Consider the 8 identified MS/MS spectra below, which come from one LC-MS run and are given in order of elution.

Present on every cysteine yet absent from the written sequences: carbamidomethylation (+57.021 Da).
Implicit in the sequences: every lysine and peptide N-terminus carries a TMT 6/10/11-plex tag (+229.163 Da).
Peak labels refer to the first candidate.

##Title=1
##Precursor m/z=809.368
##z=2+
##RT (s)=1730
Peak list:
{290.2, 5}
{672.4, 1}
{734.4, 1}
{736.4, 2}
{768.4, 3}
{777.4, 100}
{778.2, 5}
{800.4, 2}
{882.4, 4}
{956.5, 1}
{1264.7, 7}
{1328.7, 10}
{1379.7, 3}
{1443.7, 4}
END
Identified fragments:
  1328.7 b10
  290.2 y2
  1443.7 b11
  882.4 y8
  800.4 prec-H2O²⁺
  736.4 b4
  956.5 b6
Top hit: EM(ox)TEGYGSLDDR
Probability correct: 90%
Molecular formula: C63[13C]4H105N16[15N]O27S | Explained intensity: 19% | Bonds covered: 4 of 11 | Source protein: Protein timeless homolog (TIMELESS, Q9UNS1) | Order not fixed by the main ion series: E1-E4, G5-Y6, G7-D10

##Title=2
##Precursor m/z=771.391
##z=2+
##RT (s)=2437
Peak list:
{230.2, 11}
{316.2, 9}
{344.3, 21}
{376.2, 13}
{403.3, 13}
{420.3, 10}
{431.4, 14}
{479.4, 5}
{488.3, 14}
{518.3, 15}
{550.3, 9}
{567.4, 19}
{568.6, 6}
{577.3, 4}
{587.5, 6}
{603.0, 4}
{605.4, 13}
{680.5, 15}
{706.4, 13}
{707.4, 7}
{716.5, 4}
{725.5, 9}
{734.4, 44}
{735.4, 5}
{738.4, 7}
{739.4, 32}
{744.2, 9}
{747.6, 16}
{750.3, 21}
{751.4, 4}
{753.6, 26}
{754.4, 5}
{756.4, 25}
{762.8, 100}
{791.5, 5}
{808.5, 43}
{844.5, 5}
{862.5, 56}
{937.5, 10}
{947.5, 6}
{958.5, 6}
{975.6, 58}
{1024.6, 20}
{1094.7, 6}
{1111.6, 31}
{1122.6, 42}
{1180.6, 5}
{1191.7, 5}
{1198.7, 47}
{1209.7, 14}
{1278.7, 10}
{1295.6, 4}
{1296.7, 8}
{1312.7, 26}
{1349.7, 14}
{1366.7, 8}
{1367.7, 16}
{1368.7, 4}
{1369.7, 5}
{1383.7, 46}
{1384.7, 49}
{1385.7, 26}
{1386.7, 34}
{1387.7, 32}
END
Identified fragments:
  762.8 prec-H2O²⁺
  975.6 b7
  862.5 b6
  1198.7 y11
  734.4 b5
  808.5 y7
  1122.6 b8
  1111.6 y10
  344.3 b1
  1024.6 y9
  567.4 y5
  1367.7 b11
  680.5 y6
  518.3 b3
  1209.7 b9
  431.4 b2
  1349.7 b11-H2O
  706.4 a5
  605.4 b4
  403.3 a2 or y4-NH3
  937.5 y8
  1278.7 b10-H2O
  420.3 y4
  550.3 y5-NH3
  316.2 a1 or y3-NH3
  1296.7 b10
  958.5 b7-NH3
  587.5 b4-H2O
  947.5 a7
  1191.7 b9-H2O
  1180.6 y11-H2O
  844.5 b6-H2O
  735.4 b5+i
  791.5 y7-NH3
  716.5 b5-H2O
  1368.7 b11+i
  577.3 a4
Top hit: NSSSEQLFSSAR
Probability correct: 99%
Molecular formula: C61[13C]4H105N18[15N]O24 | Explained intensity: 62% | Bonds covered: 11 of 11 | Source protein: Cell division cycle-associated 7-like protein (CDCA7L, Q96GN5) | Order not fixed by the main ion series: none

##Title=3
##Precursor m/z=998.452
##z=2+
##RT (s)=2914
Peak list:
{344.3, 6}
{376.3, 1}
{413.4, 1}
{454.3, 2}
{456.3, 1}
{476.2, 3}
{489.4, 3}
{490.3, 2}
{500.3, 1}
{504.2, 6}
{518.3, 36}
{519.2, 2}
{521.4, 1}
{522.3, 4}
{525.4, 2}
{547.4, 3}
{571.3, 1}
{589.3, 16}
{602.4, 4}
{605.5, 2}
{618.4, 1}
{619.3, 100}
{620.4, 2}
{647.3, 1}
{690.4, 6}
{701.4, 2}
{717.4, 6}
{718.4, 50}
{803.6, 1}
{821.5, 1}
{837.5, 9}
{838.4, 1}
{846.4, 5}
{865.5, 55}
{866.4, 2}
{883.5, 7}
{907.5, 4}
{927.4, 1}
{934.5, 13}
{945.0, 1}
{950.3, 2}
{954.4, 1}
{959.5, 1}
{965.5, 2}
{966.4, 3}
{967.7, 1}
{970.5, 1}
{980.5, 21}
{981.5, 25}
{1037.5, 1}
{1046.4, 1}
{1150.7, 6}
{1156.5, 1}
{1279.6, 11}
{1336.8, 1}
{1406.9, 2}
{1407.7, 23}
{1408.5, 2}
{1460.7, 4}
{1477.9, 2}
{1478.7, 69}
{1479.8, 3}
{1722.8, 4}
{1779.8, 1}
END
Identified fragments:
  619.3 a5
  1478.7 b14
  518.3 y5
  1407.7 b13
  589.3 y6
  1279.6 b11
  717.4 y8
  1150.7 b10
  846.4 y9
  1460.7 b14-H2O
  1722.8 b16
  1479.8 b14+i
  519.2 y5+i
  1408.5 b13+i
  1037.5 b9
Top hit: DSSAGSDTSLEGAAPM(ox)GPT
Probability correct: 99%
Molecular formula: C77[13C]4H131N20[15N]O35S | Explained intensity: 52% | Bonds covered: 6 of 18 | Source protein: NAD(+) hydrolase SARM1 (SARM1, Q6SZW1) | Order not fixed by the main ion series: D1-S9, G12-A13, P15-M16, G17-T19

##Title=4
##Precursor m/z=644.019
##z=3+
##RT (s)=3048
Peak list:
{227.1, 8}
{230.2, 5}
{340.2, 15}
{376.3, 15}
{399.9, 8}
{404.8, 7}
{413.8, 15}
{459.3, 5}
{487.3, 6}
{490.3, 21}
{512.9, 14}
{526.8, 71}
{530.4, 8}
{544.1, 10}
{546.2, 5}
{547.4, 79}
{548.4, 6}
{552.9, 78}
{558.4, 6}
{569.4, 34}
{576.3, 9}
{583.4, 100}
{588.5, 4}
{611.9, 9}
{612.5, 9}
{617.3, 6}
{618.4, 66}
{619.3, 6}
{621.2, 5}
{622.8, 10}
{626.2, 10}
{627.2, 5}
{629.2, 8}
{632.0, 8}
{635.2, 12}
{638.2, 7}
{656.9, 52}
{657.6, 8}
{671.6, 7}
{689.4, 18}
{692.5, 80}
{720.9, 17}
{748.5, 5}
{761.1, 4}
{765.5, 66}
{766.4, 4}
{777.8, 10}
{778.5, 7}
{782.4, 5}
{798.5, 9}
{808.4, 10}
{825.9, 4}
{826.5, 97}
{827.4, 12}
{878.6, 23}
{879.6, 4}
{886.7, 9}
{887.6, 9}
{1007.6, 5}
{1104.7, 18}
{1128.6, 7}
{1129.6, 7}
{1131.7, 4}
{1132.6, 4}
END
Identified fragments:
  583.4 b8²⁺
  826.5 b5
  692.5 b10²⁺
  547.4 y3
  552.9 y8²⁺
  526.8 b7²⁺
  765.5 y5
  618.4 y4
  656.9 b9²⁺
  878.6 y6
  490.3 y2
  1104.7 y8
  689.4 b4
  720.9 b11²⁺
  413.8 b5²⁺
  376.3 y1
  827.4 b5+i
  777.8 b12²⁺ or y12-H2O²⁺
  808.4 b5-H2O
  798.5 a5
  612.5 y9-H2O²⁺
  530.4 y3-NH3
  487.3 b2
  548.4 y3+i
  619.3 y4+i
  748.5 y5-NH3
  1007.6 y7
  459.3 a2
  879.6 y6+i
  588.5 b3
  766.4 y5+i
Top hit: EQTTHPELFAGNK
Probability correct: 99%
Molecular formula: C80[13C]8H138N20[15N]2O26 | Explained intensity: 77% | Bonds covered: 11 of 12 | Source protein: Methylcytosine dioxygenase TET2 (TET2, Q6N021) | Order not fixed by the main ion series: E1-Q2

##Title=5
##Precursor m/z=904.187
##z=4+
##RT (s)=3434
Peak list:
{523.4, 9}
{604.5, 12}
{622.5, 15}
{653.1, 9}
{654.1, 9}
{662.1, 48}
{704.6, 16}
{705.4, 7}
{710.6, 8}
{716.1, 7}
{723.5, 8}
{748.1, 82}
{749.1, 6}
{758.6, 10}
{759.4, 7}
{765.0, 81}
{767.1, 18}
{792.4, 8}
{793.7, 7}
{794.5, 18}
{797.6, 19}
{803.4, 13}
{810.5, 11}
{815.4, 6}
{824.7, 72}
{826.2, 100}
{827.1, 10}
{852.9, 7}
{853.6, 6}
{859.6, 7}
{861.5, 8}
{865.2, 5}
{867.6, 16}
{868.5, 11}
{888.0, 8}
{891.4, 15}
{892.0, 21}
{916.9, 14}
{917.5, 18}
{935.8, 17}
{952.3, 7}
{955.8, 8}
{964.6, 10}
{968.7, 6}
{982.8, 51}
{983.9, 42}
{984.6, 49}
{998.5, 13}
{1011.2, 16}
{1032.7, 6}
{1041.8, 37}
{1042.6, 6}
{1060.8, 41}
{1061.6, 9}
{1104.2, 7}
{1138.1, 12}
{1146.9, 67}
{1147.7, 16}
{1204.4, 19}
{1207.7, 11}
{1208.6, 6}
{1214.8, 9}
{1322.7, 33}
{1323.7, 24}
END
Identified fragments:
  826.2 y14²⁺
  748.1 y12²⁺
  765.0 y20³⁺
  824.7 b15²⁺
  1146.9 y20²⁺
  982.8 b18²⁺
  662.1 b12²⁺
  1060.8 b20²⁺
  1041.8 y18²⁺
  1322.7 b12
  1323.7 b12+i
  1204.4 y21²⁺
  767.1 b14²⁺
  794.5 y5
  935.8 y26³⁺
  867.6 b7
  704.6 y11²⁺
  1011.2 b19²⁺
  622.5 b4
  916.9 b17²⁺ or y25³⁺
  998.5 y28³⁺
  803.4 y21³⁺
  604.5 b11²⁺ or b4-H2O
  1207.7 b11
  868.5 b7+i
  810.5 b6
  964.6 b8
  523.4 b3
  955.8 y16²⁺
  723.5 b5
  710.6 b13²⁺
  792.4 b6-H2O
  852.9 b16²⁺
  1104.2 b21²⁺
  1208.6 b11+i
  1032.7 y18-H2O²⁺
  865.2 y23³⁺
Top hit: HGVVTSGPGGEDPLDGQMGVSTNSSSHPM(ox)SSK
Probability correct: 99%
Molecular formula: C143[13C]8H243N41[15N]2O55S2 | Explained intensity: 74% | Bonds covered: 18 of 31 | Source protein: Mediator of RNA polymerase II transcription subunit 1 (MED1, Q15648) | Order not fixed by the main ion series: H1-V3, G10-E11, Q17-M18, T22-H27, P28-K32

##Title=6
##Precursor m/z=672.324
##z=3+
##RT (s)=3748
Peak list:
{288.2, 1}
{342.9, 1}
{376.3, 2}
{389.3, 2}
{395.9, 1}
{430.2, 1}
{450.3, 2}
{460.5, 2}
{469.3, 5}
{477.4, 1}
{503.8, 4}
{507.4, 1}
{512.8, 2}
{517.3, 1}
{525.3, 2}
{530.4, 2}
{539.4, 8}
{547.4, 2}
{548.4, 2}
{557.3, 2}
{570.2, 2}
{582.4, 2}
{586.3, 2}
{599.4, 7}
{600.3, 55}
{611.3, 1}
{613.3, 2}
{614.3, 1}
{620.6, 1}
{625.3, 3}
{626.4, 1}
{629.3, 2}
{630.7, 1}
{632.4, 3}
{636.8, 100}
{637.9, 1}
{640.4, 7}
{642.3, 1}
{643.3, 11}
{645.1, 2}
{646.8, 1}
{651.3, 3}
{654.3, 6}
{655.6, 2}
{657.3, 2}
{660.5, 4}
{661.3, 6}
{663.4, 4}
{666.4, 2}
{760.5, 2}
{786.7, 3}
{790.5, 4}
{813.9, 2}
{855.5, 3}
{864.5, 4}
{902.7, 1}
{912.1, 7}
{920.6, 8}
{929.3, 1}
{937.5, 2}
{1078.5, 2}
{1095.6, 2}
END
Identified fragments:
  643.3 b4
  539.4 b8-H2O²⁺
  912.1 b14-H2O²⁺
  864.5 b13²⁺
  503.8 b7-H2O²⁺
  790.5 b5
  632.4 y5
  855.5 b13-H2O²⁺
  389.3 y3
  937.5 b6
  1078.5 y9
  760.5 y6
Top hit: DGQIFM(ox)SACQDQTIR
Probability correct: 90%
Molecular formula: C80[13C]4H136N23[15N]O29S2 | Explained intensity: 16% | Bonds covered: 7 of 14 | Source protein: DDB1- and CUL4-associated factor 11 (DCAF11, Q8TEB1) | Order not fixed by the main ion series: D1-I4, S7-C9, D11-Q12, I14-R15

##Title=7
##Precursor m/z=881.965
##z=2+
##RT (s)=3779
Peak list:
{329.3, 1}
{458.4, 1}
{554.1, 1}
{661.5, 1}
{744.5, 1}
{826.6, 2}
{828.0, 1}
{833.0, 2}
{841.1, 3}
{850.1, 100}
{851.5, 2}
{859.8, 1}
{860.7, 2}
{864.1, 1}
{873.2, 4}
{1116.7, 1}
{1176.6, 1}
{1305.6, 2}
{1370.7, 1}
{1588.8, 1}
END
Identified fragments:
  873.2 prec-H2O²⁺
  1588.8 b13
  744.5 b5
  329.3 b1
Top hit: VQTGEEGM(ox)PLSTIR
Probability correct: 90%
Molecular formula: C71[13C]4H128N19[15N]O26S | Explained intensity: 6% | Bonds covered: 3 of 13 | Source protein: Cyclin-dependent kinase 6 (CDK6, Q00534) | Order not fixed by the main ion series: Q2-E5, E6-I13

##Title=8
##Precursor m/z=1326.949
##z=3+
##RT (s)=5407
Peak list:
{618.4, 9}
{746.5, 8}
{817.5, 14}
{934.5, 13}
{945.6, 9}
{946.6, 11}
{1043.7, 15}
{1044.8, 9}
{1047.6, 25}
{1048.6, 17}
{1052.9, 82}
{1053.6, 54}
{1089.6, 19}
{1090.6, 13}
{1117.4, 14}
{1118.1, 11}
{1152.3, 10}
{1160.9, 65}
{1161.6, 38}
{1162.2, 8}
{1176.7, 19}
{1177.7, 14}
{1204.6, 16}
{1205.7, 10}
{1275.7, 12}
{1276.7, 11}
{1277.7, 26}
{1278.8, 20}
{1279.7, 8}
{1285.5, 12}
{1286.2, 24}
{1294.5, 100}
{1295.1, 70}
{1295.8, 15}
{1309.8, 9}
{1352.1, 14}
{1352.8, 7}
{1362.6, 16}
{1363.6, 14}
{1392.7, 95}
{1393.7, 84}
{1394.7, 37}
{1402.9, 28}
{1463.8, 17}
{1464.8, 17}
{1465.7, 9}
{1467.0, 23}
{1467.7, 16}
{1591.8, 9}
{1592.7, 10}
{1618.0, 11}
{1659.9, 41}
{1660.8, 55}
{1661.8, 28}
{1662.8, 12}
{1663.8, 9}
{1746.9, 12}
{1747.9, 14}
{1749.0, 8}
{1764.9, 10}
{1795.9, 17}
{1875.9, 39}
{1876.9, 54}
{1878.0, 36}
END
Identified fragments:
  1294.5 y26²⁺
  1392.7 b11
  1393.7 b11+i
  1052.9 y21²⁺
  1160.9 y23²⁺
  1876.9 b16+i
  1659.9 b14
  1875.9 b16
  1277.7 b10
  1047.6 b8
  1467.0 y29²⁺
  1278.8 b10+i
  1089.6 y10
  1176.7 b9
  1463.8 y14
  1048.6 b8+i
  1464.8 y14+i
  1362.6 y13
  1204.6 y11
  1043.7 y21-H2O²⁺
  1177.7 b9+i
  1363.6 y13+i
  817.5 y7
  1117.4 y22²⁺
  934.5 b7
  1090.6 y10+i
  1275.7 y12
  1746.9 b15 or y17-NH3
  1662.8 y16
  946.6 y19²⁺
  1276.7 y12+i
  1205.7 y11+i
  1592.7 y15+i
  1591.8 y15
  1663.8 y16+i
  945.6 y8
  618.4 y5
  746.5 y6
  1352.8 b25²⁺
Top hit: MATSQADIETDPGISEPDGATAQTSADGSQAQNLESR
Probability correct: 99%
Molecular formula: C157[13C]4H261N46[15N]O68S | Explained intensity: 65% | Bonds covered: 20 of 36 | Source protein: Melanoma-associated antigen D1 (MAGED1, Q9Y5V3) | Order not fixed by the main ion series: M1-D7, P12-I14, P17-D18, G19-T21, G28-S29, N33-R37

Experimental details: Sample source (organism): Homo sapiens. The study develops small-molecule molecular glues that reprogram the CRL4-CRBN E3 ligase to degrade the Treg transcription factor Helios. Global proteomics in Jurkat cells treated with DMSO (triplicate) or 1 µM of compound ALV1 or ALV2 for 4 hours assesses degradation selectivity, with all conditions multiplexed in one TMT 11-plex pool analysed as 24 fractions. Sample details: run type: fraction series; strain: Jurkat; material: cells; health: T-cell acute lymphoblastic leukemia cell line; time: 4 hours; tmt channels: vehicle (DMSO) x3, ALV1 1 µM, ALV2 1 µM; fraction: 23. The peptides result from digestion with trypsin. MS instrument: Orbitrap Fusion Lumos | fragmentation: CID. The fragment scans are low resolution (about ±0.5 m/z).